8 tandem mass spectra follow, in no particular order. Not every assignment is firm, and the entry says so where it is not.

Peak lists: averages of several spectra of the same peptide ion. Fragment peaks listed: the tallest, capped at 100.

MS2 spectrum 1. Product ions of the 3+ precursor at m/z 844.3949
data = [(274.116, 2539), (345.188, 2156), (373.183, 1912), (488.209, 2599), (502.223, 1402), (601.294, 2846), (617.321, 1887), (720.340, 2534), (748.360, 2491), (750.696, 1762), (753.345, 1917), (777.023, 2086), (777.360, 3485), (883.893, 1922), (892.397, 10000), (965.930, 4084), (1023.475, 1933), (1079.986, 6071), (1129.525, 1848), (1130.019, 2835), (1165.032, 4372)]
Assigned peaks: 892.397 y14++ | 965.930 y15++ | 1079.986 y17++ | 1129.525 y18++ | 753.345 y18+++ | 1165.032 y19++ | 777.023 y19+++ | 274.116 b3 | 373.183 b4 | 488.209 b5 | 601.294 b6 | 748.360 b7 | 883.893 y14-NH3++ | 345.188 a4 | 777.360 y19+++ M+1 | 1130.019 y18++ M+1
Candidate: AMAVDLFPHTPHC(+57.02)EMVMLFER
Assignment confidence: strong, 90%

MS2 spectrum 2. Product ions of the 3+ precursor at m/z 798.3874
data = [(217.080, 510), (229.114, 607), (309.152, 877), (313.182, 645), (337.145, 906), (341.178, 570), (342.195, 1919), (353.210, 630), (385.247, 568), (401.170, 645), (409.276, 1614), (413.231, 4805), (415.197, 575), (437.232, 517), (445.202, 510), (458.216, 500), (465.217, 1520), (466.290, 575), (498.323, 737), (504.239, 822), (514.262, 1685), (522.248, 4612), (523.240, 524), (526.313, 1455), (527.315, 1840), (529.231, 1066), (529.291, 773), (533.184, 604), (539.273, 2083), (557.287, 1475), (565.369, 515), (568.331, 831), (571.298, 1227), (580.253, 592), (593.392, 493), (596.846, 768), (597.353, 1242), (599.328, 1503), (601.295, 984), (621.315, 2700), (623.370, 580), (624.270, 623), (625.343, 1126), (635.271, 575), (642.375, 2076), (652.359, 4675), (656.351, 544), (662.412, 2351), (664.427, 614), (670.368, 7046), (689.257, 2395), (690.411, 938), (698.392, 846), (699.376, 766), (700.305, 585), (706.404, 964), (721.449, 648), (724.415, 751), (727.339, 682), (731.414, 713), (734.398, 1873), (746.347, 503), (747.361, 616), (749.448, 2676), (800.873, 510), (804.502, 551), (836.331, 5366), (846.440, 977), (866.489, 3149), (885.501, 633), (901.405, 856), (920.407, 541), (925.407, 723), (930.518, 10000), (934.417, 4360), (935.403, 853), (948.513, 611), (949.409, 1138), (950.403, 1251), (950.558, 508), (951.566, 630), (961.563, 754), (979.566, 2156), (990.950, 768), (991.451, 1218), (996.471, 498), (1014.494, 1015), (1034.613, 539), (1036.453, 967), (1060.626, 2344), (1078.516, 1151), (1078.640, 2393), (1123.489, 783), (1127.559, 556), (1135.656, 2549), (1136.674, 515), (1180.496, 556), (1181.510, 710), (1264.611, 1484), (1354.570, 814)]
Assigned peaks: 401.170 y4 | 458.216 y5 | 529.231 y6 | 689.257 y7 | 836.331 y8 | 949.409 y9 | 1036.453 y10 | 1123.489 y11 | 1180.496 y12 | 1354.570 y14 | 727.339 y15++ | 934.417 y19++ | 990.950 y20++ | 229.114 b2 | 342.195 b3 | 413.231 b4 | 526.313 b5 | 623.370 b6 | 925.407 y19-H2O++ | 498.323 a5 | 415.197 internal PVSM | 514.262 internal PVSMV | 601.295 internal PVSMVS | 950.403 y9 M+1 | 991.451 y20++ M+1 | 1181.510 y12 M+1
Candidate: DILAIPVSMVSSGSSIFC(+57.02)AGTGSH
Assignment confidence: very strong, 99%

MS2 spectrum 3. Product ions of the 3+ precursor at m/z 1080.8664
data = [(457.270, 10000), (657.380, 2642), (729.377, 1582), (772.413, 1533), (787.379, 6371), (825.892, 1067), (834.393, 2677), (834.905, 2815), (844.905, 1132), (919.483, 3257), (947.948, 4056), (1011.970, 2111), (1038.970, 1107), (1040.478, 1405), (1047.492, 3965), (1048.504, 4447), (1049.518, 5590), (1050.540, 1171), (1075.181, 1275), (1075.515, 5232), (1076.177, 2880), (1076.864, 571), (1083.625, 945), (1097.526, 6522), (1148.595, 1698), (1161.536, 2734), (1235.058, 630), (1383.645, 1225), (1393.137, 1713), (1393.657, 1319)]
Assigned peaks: 457.270 y4 | 657.380 y6 | 772.413 y7 | 919.483 y8 | 1048.504 y9 | 787.379 y14++ | 844.905 y15++ | 729.377 b7 | 1050.540 b10 | 834.393 b15++ | 1011.970 b18++ | 1047.492 b19++ | 1161.536 b21++ | 1235.058 b22++ | 825.892 b15-NH3++ | 1038.970 b19-NH3++ | 1383.645 b25-H2O++ | 1075.181 prec-NH3+++ | 834.905 b15++ M+1 | 1049.518 y9 M+1
Candidate: AITTGWVHPSINQFN(+0.98)PEEAVEFDTVPNVK
Assignment confidence: weak, 50%
Lower-ranked matches: AITTGWVHPSIN(+0.98)QFNPEEAVEFDTVPNVK, very weak, 30%; AITTGWVHPSINQ(+0.98)FNPEEAVEFDTVPNVK, very weak, 10%
Localization is not certain.

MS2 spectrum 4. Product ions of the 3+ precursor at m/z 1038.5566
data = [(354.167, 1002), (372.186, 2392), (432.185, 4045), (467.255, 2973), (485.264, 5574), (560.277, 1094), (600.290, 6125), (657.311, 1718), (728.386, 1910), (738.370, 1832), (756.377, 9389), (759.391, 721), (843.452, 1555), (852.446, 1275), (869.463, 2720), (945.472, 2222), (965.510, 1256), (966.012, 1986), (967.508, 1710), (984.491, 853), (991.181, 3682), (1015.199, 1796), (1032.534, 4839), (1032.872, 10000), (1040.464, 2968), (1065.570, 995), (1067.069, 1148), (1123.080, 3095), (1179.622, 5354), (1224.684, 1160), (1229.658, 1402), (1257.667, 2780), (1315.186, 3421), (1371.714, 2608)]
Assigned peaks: 432.185 y4 | 560.277 y5 | 1224.684 y11 | 965.510 y18++ | 1065.570 y20++ | 1123.080 y21++ | 1179.622 y22++ | 1257.667 y24++ | 1315.186 y25++ | 1371.714 y26++ | 967.508 y28+++ | 991.181 y29+++ | 372.186 b5 | 485.264 b6 | 600.290 b7 | 657.311 b8 | 756.377 b9 | 869.463 b10 | 984.491 b11 | 945.472 b20++ | 467.255 b6-H2O | 738.370 b9-H2O | 728.386 a9 | 1032.534 prec-H2O+++ | 1032.872 prec-NH3+++ | 966.012 y18++ M+1
Candidate: AAAGTLDGVIDTVSADHPVVPLLDLLKPMGQ
Assignment confidence: strong, 90%

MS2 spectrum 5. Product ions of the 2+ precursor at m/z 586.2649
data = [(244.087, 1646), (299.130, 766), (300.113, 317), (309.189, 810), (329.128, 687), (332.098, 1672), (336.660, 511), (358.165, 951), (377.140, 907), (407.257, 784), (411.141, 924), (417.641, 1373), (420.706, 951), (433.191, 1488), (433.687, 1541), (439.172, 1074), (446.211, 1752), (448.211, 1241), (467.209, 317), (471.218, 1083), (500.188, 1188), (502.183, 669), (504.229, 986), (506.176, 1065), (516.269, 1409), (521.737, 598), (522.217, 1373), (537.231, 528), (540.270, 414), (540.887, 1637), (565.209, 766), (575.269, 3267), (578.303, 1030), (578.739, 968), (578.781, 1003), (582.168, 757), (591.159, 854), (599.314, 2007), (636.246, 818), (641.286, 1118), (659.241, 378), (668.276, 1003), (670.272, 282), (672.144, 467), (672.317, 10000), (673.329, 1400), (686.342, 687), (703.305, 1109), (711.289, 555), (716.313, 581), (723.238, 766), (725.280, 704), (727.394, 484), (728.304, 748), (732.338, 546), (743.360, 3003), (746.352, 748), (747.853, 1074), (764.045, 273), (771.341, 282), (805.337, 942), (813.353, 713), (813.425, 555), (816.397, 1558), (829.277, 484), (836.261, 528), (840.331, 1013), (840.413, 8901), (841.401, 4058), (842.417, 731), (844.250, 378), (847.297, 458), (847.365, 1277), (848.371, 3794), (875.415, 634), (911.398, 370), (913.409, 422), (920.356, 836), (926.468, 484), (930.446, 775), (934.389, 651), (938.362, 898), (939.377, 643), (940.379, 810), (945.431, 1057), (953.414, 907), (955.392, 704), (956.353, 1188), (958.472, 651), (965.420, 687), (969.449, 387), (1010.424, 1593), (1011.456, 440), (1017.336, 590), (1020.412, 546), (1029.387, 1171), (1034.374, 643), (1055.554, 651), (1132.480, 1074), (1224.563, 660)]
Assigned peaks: 433.191 y3 | 504.229 y4 | 575.269 y5 | 672.317 y6 | 336.660 y6++ | 743.360 y7 | 840.413 y8 | 420.706 y8++ | 969.449 y9 | 332.098 b3 | 500.188 b5 | 668.276 b7 | 411.141 b4-H2O | 673.329 y6 M+1
Candidate: DSEPAPAAEER
Assignment confidence: very strong, 99%

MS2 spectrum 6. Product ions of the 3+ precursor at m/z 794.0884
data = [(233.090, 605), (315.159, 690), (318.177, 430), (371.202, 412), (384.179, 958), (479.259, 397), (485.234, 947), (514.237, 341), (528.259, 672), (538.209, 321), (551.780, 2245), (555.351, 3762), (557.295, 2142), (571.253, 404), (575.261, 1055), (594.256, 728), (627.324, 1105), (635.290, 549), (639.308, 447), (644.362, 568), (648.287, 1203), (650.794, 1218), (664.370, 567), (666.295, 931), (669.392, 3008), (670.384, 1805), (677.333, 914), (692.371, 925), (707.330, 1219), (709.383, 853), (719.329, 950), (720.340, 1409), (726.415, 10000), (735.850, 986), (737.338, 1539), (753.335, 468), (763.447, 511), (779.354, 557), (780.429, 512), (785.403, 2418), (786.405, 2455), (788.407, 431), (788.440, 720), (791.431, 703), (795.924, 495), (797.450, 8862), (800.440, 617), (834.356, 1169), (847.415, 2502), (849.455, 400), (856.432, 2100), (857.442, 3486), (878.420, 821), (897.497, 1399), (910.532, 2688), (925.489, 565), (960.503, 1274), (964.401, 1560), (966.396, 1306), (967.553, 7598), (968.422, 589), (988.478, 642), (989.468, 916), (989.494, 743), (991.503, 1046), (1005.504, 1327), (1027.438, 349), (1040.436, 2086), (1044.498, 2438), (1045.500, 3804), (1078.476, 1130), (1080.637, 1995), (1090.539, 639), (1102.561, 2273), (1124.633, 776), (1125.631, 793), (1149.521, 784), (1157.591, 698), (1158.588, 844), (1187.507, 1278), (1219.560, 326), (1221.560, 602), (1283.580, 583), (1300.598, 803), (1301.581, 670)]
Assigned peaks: 555.351 y5 | 669.392 y6 | 726.415 y7 | 797.450 y8 | 910.532 y9 | 967.553 y10 | 1080.637 y11 | 315.159 b4 | 666.295 b7 | 737.338 b8 | 1040.436 b11 | 1187.507 b12 | 1300.598 b13 | 709.383 y7-NH3 | 780.429 y8-NH3 | 849.455 y17-NH3++ | 384.179 b5-H2O | 485.234 b6-H2O | 648.287 b7-H2O | 719.329 b8-H2O | 788.407 prec-NH3+++ | 670.384 y6 M+1 | 1301.581 b13 M+1
Candidate: AAATSTYASTDFLLGLAGNPALVR
Assignment confidence: very strong, 99%

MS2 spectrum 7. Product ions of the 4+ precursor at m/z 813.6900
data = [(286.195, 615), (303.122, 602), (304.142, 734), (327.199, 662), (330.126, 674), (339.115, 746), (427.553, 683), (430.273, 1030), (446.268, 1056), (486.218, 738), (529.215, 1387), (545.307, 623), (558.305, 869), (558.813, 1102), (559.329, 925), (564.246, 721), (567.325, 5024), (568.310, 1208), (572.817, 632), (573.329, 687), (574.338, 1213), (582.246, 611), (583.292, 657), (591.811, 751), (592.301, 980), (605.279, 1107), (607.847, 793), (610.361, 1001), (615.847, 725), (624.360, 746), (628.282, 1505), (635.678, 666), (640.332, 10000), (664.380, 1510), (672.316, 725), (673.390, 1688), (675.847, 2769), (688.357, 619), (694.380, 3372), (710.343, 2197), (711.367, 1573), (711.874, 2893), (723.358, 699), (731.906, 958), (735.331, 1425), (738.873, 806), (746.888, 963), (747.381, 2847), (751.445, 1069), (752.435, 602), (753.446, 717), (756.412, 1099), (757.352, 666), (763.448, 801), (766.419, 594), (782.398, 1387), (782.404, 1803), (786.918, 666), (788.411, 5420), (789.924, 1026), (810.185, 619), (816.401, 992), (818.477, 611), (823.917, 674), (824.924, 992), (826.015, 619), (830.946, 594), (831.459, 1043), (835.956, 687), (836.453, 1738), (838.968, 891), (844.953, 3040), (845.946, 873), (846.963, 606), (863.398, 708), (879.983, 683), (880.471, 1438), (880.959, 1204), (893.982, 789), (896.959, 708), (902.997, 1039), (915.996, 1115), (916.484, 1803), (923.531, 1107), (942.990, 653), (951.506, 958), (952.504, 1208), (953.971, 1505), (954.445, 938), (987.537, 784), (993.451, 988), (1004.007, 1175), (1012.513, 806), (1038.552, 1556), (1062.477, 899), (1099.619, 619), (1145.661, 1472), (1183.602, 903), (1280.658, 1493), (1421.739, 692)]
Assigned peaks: 430.273 y4 | 567.325 y5 | 751.445 y7 | 923.531 y9 | 1038.552 y10 | 591.811 y12++ | 640.332 y13++ | 675.847 y14++ | 1421.739 y15 | 711.367 y15++ | 746.888 y16++ | 782.404 y17++ | 953.971 y20++ | 694.380 b6 | 1145.661 b11 | 573.329 b11++ | 673.390 b13++ | 788.411 b15++ | 844.953 b16++ | 880.471 b17++ | 915.996 b18++ | 951.506 b19++ | 583.292 y12-NH3++ | 664.380 b13-H2O++ | 835.956 b16-H2O++ | 942.990 b19-NH3++ | 327.199 internal LAAA | 330.126 internal VDD | 529.215 internal PGSDAT | 880.959 b17++ M+1 | 916.484 b18++ M+1
Candidate: (+42.01)-ATTLHKPLGAITVDDLAAAAPGSDATALHAALR
Assignment confidence: strong, 90%

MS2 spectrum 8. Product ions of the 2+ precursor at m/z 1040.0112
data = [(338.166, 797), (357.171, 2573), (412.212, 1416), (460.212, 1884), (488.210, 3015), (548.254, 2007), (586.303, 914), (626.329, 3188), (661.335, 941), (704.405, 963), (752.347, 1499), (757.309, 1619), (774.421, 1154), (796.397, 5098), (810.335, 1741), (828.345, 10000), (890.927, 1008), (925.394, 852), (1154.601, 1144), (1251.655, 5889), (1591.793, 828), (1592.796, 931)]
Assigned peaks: 548.254 y4 | 661.335 y5 | 774.421 y6 | 1154.601 y9 | 1251.655 y10 | 626.329 y10++ | 1591.793 y14 | 796.397 y14++ | 357.171 b4 | 488.210 b5 | 757.309 b8 | 828.345 b9 | 925.394 b10 | 810.335 b9-H2O | 460.212 a5 | 704.405 internal PPPWLI | 1592.796 y14 M+1
Candidate: DALGMPDGAPPPWLINMQR
Assignment confidence: strong, 90%

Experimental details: The sample material stems from Zea mays. Which fragmentation method? CID.